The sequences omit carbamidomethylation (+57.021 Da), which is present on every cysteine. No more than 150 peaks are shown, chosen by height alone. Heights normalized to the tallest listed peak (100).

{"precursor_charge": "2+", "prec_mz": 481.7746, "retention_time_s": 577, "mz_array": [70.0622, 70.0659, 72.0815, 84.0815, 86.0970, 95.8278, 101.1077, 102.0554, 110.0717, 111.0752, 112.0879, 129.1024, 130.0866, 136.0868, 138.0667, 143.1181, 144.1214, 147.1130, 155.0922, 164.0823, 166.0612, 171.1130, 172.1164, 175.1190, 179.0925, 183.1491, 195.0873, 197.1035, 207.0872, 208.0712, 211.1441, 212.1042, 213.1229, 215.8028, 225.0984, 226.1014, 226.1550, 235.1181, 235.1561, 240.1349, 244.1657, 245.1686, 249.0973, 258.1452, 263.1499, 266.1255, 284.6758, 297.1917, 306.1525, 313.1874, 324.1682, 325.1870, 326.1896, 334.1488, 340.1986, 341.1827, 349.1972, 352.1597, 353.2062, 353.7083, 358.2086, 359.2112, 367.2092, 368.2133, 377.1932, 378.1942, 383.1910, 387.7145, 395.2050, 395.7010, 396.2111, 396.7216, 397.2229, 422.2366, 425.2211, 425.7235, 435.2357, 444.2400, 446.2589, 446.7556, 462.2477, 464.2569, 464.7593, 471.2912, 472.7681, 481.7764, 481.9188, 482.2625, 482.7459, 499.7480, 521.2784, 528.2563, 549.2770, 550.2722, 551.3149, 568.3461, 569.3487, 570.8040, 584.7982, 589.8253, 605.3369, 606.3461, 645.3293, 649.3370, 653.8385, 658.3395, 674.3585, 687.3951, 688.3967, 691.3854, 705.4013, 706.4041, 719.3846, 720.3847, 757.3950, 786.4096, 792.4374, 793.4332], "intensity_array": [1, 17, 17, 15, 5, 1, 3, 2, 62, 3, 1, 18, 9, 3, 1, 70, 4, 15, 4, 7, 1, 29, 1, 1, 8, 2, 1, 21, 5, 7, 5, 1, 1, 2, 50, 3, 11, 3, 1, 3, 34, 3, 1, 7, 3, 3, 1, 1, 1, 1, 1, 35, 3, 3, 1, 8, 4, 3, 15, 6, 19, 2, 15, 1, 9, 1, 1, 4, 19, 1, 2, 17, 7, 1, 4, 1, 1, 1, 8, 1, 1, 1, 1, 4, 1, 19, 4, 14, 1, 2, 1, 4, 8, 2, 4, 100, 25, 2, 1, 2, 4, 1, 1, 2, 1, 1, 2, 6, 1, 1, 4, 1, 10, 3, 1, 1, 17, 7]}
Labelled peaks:
70.0659 → imm. P
72.0815 → imm. V
84.0815 → imm. K-NH3
86.0970 → imm. L/I
101.1077 → imm. K
110.0717 → imm. H
111.0752 → imm. H iso1
129.1024 → y1-H2O
130.0866 → y1-NH3
143.1181 → a2
144.1214 → a2 iso1
147.1130 → y1
171.1130 → b2
172.1164 → b2 iso1
183.1491 → internal-PI-CO
197.1035 → internal-SH-CO
207.0872 → internal-SH-H2O
211.1441 → internal-PI
212.1042 → internal-NP
225.0984 → internal-SH
226.1014 → internal-SH iso1
226.1550 → y2-H2O
235.1181 → internal-HP
240.1349 → b3-H2O
244.1657 → y2
245.1686 → y2 iso1
258.1452 → b3
284.6758 → y5++
324.1682 → internal-VSH
325.1870 → internal-PIN
326.1896 → internal-PIN iso1
340.1986 → y3-H2O
341.1827 → y3-NH3
353.2062 → y6++
353.7083 → y6++ iso1
358.2086 → y3
359.2112 → y3 iso1
367.2092 → a4
368.2133 → a4 iso1
377.1932 → b4-H2O
378.1942 → b4-H2O iso1
387.7145 → y7-H2O++
395.2050 → b4
396.2111 → b4 iso1
396.7216 → y7++
397.2229 → y7++ iso1
435.2357 → internal-SHPI
446.2589 → y8++
462.2477 → internal-HPIN
471.2912 → y4
472.7681 → parent-H2O++
481.7764 → parent++
551.3149 → y5-NH3
568.3461 → y5
569.3487 → y5 iso1
605.3369 → b6
691.3854 → a7
705.4013 → y6
706.4041 → y6 iso1
719.3846 → b7
720.3847 → b7 iso1
792.4374 → y7
Match: AVSHPINPK
Certainty: 99%
PTMs: none | Elemental formula: C43H71N13O12 | Calculated mass: 961.5345 Da | Protein: Leucine-binding protein domain-containing protein (FRAAL5631, Q0RE48) | Residues: 210-218

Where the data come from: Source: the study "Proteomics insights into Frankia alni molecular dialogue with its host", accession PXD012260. The sample was prepared from Frankia alni ACN14a. Experimental condition: strain: ACN14a. The protease used was trypsin. Measurements were performed with Q Exactive as the instrument.